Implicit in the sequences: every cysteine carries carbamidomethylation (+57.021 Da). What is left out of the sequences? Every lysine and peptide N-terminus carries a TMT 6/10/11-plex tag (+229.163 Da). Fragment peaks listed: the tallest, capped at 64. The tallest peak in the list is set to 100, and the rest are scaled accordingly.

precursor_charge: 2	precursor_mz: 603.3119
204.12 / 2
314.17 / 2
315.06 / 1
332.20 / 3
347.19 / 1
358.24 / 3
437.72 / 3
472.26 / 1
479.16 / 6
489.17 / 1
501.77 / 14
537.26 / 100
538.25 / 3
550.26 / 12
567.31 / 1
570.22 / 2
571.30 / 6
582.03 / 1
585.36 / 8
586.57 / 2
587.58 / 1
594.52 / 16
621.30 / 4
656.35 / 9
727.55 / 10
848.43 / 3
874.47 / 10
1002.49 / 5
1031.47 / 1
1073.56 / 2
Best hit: QGGLAAM(ox)QAN [very high]
Chemical formula: C46[13C]4H85N14[15N]O17S; Calculated mass: 1204.6073 Da; Cleavages seen: 8 of 9; Protein match: Phosphoserine aminotransferase (PAPYR_1542, A0ABQ8URU9); Taxon: Paratrimastix pyriformis; Termini: one end was not made by the enzyme; Order taken from the database: none
Peak assignments: y2 = 204.12, y3-H2O = 314.17, y3 = 332.20, b1 = 358.24, b3 = 472.26, y4 = 479.16, y5 = 550.26, b4-H2O = 567.31, b4 = 585.36, precursor-H2O^2+ = 594.52, y6 = 621.30, b5 = 656.35, b6 = 727.55, y9 = 848.43, b7 = 874.47, b8 = 1002.49, b9 = 1073.56

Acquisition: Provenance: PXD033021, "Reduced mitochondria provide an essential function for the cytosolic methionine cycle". The sample was obtained from Paratrimastix pyriformis. Sample conditions: material: cells; tmt channels: differential centrifugation subcellular fractions (LOPIT). Digestion: trypsin. Setup: Orbitrap Fusion, CID. Fragment tolerance: 0.5 m/z.